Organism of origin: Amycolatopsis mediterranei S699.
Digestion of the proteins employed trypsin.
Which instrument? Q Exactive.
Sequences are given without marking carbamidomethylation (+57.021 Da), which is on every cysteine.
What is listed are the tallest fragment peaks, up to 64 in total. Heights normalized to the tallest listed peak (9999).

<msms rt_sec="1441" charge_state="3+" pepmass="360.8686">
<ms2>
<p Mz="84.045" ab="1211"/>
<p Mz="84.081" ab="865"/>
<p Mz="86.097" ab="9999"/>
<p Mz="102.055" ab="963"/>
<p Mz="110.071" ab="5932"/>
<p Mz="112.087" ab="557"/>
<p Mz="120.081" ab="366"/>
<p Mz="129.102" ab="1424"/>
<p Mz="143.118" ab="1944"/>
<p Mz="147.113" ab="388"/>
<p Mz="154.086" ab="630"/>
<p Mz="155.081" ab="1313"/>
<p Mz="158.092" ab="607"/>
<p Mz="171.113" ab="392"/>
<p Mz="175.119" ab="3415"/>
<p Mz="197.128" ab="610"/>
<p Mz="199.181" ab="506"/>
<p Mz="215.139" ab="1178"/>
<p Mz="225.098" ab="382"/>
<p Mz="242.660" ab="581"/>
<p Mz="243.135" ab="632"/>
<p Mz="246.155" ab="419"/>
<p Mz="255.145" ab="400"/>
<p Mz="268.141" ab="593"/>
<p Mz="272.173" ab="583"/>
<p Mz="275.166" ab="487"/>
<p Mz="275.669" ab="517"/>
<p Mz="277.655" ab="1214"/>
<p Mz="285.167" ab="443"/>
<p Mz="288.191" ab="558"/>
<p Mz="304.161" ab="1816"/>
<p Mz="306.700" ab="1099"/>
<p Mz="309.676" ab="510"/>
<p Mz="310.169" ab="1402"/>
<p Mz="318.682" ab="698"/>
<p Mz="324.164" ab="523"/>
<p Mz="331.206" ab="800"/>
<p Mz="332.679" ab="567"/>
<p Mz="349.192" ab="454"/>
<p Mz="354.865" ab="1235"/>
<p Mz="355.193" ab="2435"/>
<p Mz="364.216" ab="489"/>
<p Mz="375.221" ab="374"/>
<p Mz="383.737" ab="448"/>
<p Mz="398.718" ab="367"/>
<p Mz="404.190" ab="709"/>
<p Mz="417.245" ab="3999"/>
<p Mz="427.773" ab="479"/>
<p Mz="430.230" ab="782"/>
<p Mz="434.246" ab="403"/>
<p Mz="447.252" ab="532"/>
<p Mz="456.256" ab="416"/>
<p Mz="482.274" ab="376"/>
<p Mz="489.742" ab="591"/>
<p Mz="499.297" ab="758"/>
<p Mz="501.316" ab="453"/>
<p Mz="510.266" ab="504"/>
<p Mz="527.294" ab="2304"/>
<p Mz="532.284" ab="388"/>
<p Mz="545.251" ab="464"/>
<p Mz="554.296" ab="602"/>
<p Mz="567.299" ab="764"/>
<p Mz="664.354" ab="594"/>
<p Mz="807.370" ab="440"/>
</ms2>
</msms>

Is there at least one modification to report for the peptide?
No modification to report.

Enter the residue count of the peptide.
It contains 8 residues.

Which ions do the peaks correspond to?
175.119,y1 +R
304.161,y2 +E
417.245,y3 +L
277.655,y4++ +H
398.718,y6++ +LE
285.167,b2 +QR
527.294,b4 +LE
664.354,b5 +H
332.679,b5++
158.092,y1-NH3
268.141,b2-NH3
510.266,b4-NH3
255.145,b4-H2O++
324.164,b5-NH3++
499.297,a4
354.865,prec-H2O+++
355.193,prec-NH3+++
215.139,int(LE-CO)
243.135,int(LE)
84.045,E-H2O immonium
86.097,L/I immonium
102.055,E immonium
110.071,H immonium
112.087,R-NH3 immonium

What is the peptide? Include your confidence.
QRLEHLER, probability 99%

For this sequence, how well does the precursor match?
theoretical_mz=360.8685; error=+0.4 ppm.

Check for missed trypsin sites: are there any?
Total missed: 1 (after R2).

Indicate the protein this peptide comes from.
Flavin-dependent oxidoreductase (RAM_03285, A0A9R0U621), residues 120 to 127.